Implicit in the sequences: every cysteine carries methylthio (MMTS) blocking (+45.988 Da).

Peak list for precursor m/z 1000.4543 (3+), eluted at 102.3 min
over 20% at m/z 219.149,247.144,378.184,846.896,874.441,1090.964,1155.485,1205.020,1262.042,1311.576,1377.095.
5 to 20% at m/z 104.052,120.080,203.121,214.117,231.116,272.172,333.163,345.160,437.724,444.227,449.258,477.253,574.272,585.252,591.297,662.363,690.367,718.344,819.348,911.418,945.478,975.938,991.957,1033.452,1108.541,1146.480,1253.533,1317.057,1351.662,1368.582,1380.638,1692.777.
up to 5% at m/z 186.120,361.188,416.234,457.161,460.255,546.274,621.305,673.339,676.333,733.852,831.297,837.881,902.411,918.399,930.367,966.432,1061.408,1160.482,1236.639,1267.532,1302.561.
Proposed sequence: FVMVNVEDDEEPEDDKYAPDGGYIPR
Assignment confidence: 90%
Runners-up: nothing close
Modified residues: none
Formula: C131H191N31O48S
Intensity explained: 92%
Bond coverage: 18 of 25
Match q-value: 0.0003
From protein: Thioredoxin domain-containing protein (HPBE_LOCUS14986, A0A183G1C9)
Location: 66-91
Measured neutral mass: 2998.341 Da
Order taken from the database: F1-V2, P12-E13, P19-D20, G21-I24, P25-R26
Fragment assignments: y2 272.172 | y6 662.363 | y8 874.441 | y8(2+) 437.724 | y9 945.478 | y10 1108.541 | y11 1236.639 | y12 1351.662 | y12(2+) 676.333 | y13(2+) 733.852 | y15 1692.777 | y15(2+) 846.896 | y16(2+) 911.418 | y17(2+) 975.938 | y18(2+) 1033.452 | y19(2+) 1090.964 | y20(2+) 1155.485 | y21(2+) 1205.020 | y22(2+) 1262.042 | y23(2+) 1311.576 | y24(2+) 1377.095 | y24(3+) 918.399 | b2 247.144 | b3 378.184 | b4 477.253 | b5 591.297 | b6 690.367 | y16-H2O(2+) 902.411 | y20-H2O(2+) 1146.480 | y22-NH3(2+) 1253.533 | y23-H2O(2+) 1302.561 | y24-NH3(2+) 1368.582 | b5-NH3 574.272 | b6-NH3 673.339 | b10-H2O 1160.482 | a2 219.149 | a4 449.258 | internal-VM-CO 203.121 | internal-VN 214.117 | internal-VM 231.116 | internal-MVN 345.160 | internal-VMVN 444.227 | internal-KYAP 460.255 | internal-PEDDK 585.252 | M immonium 104.052 | F immonium 120.080

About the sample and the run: Species: Heligmosomoides polygyrus bakeri. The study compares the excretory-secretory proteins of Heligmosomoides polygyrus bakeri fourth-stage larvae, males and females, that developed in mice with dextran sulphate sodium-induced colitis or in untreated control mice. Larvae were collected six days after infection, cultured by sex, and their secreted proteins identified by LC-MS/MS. Sample details: material: excretory-secretory products; time: L4 stage (6 days post infection). Proteins were proteolysed with trypsin. Acquisition was done on LTQ Orbitrap Elite.